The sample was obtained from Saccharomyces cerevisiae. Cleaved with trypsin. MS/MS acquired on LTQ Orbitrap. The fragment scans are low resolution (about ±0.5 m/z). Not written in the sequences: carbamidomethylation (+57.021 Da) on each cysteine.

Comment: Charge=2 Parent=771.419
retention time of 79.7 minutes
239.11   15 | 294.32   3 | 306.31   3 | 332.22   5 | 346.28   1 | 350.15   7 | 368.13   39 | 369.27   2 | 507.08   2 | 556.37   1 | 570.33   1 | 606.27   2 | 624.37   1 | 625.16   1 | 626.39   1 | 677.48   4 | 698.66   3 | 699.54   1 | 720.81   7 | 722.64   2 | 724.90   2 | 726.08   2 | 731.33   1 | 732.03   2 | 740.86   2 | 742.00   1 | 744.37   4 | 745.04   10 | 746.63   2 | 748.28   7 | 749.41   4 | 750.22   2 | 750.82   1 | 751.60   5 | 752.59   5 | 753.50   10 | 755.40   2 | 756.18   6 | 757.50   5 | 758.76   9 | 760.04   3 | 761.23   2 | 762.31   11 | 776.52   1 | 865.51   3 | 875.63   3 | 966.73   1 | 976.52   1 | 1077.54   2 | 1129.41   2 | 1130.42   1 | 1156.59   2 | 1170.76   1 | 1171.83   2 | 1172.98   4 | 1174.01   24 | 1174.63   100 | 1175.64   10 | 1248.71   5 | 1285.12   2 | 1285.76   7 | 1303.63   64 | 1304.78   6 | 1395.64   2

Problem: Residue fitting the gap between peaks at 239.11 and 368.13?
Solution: Gap 129.02: glutamate (E), residue mass 129.04.

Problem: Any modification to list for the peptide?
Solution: Yes, list a heavy SILAC label on K13.

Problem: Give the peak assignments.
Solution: 677.48 = y5 | 875.63 = y7 +VV | 1077.54 = y9 +TT | 1174.63 = y10 +P | 1303.63 = y11 +E | 720.81 = y12(2+) +H | 239.11 = b2 +TH | 368.13 = b3 +E | 865.51 = b8 | 1285.76 = y11-H2O | 350.15 = b3-H2O | 748.28 = b7-H2O | 762.31 = prec-H2O(2+) | 369.27 = b3 iso1 | 1175.64 = y10 iso1 | 1304.78 = y11 iso1

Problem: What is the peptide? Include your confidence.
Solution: THEPTTVVTYLFK(+6) - confident, 99%

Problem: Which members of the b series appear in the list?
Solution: b2, b3 and b8.